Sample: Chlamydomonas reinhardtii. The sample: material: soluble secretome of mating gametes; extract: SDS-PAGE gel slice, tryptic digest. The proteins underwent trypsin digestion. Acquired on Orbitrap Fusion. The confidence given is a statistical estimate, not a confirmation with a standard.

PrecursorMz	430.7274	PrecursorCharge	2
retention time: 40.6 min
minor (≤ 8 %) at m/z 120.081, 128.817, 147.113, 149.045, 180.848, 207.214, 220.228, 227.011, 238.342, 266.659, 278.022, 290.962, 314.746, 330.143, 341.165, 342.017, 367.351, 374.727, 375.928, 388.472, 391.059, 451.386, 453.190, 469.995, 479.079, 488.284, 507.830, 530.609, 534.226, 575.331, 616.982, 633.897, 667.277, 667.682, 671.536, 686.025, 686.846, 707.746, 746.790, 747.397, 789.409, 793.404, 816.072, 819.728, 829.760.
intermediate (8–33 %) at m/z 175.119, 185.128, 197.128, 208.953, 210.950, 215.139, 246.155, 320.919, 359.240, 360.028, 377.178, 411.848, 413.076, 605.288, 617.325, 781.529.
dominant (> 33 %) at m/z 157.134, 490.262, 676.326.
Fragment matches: 157.13 [a2] | 175.12 [y1] | 185.13 [b2] | 377.18 [y3] | 490.26 [y4] | 605.29 [y5] | 676.33 [y6] | 789.41 [y7]
Interpretation: ALADISDR
P(correct): 0.99
Runners-up: none in contention
Modifications: none; Chemical formula: C35H61N11O14; Mass error: +0.3 ppm; Matched intensity: 43%; Backbone bonds with an ion: 6 of 7; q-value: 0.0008; Precursor neutral mass: 859.440 Da; Residues the ladder does not order: S6-D7